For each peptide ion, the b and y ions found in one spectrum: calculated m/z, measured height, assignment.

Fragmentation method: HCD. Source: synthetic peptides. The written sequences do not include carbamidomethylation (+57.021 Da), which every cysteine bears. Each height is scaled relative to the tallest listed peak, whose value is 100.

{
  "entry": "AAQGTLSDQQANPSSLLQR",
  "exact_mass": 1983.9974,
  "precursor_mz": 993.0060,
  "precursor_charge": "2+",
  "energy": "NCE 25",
  "masses": [175.119,271.140,303.178,328.162,416.262,429.209,529.346,542.293,616.378,629.325,703.410,744.352,778.905,800.462,829.429,857.940,872.411,914.505,921.969,957.487,985.543,1000.469,1071.506,1113.601,1185.549,1241.660,1282.602,1356.687,1369.634,1443.719,1456.666,1556.803,1569.750,1657.850,1682.834,1714.872,1810.893],
  "heights": [10,3,15,3,18,7,8,10,9,4,5,7,2,100,2,10,7,39,23,3,30,10,15,19,28,15,1,19,2,44,2,14,3,4,3,6,3],
  "annotation": ["y1","b3","y2","b4","y3","b5","y4","b6","y5","b7","y6","b8","y14^2","y7","y15^2","y16^2","b9","y8","y17^2","y18^2","y9","b10","b11","y10","b12","y11","b13","y12","b14","y13","b15","y14","b16","y15","b17","y16","b18"]
}

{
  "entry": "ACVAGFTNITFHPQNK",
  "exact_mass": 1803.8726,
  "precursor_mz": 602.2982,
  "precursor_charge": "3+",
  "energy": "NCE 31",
  "masses": [147.113,232.075,261.156,331.143,389.214,402.181,486.267,549.788,600.312,623.326,673.846,702.357,737.875,770.394,787.410,871.442,984.526,1098.569,1199.617],
  "heights": [6,100,14,30,2,8,93,3,15,18,6,26,28,20,13,65,17,19,14],
  "annotation": ["y1","b2","y2","b3","y3","b4","y4","y9^2","y10^2","y5","y11^2","y12^2","y13^2","y6","y14^2","y7","y8","y9","y10"]
}

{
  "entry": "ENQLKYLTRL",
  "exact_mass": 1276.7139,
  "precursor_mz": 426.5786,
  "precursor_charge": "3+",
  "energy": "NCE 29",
  "masses": [132.102,244.093,251.671,288.203,333.203,372.151,389.251,397.250,453.792,485.235,502.335,517.821,574.843,665.398,776.394,793.493,906.577],
  "heights": [12,2,4,7,3,4,100,25,8,2,68,3,10,74,1,9,2],
  "annotation": ["y1","b2","y4^2","y2","y5^2","b3","y3","y6^2","y7^2","b4","y4","y8^2","y9^2","y5","b6","y6","y7"]
}

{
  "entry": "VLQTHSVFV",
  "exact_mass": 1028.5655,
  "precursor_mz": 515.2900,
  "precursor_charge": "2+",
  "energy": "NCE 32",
  "masses": [118.086,213.160,265.155,290.166,333.682,341.218,383.216,442.266,579.325,588.314,666.357,689.362,765.425,817.420,912.494,930.504],
  "heights": [50,39,100,3,11,6,4,7,17,17,60,16,70,40,30,20],
  "annotation": ["y1","b2","y2","b5^2","b6^2","b3","b7^2","b4","b5","y5","b6","y6","b7","y7","b8","y8"]
}

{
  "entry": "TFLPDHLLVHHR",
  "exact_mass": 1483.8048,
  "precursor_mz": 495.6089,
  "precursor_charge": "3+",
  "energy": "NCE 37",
  "masses": [175.119,225.122,249.123,312.178,387.740,449.237,456.270,513.783,548.305,562.310,618.852,661.389,774.473,911.532,1026.559,1123.612],
  "heights": [42,4,56,27,4,44,54,12,52,31,8,100,60,23,15,6],
  "annotation": ["y1","y3^2","b2","y2","y6^2","y3","y7^2","y8^2","y4","y9^2","y10^2","y5","y6","y7","y8","y9"]
}

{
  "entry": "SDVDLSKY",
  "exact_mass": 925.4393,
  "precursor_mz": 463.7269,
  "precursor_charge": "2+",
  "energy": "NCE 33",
  "masses": [182.081,203.066,302.135,310.176,397.208,417.162,510.292,625.319,724.388,839.415],
  "heights": [48,77,8,100,51,13,32,63,26,6],
  "annotation": ["y1","b2","b3","y2","y3","b4","y4","y5","y6","y7"]
}

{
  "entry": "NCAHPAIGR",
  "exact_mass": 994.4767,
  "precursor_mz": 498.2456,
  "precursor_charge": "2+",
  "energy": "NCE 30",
  "masses": [175.119,232.140,275.081,325.690,345.224,346.118,361.209,416.262,441.224,483.177,513.314,650.373,721.410,764.351],
  "heights": [9,3,23,14,2,17,3,3,10,15,100,29,25,2],
  "annotation": ["y1","y2","b2","y6^2","y3","b3","y7^2","y4","y8^2","b4","y5","y6","y7","b7"]
}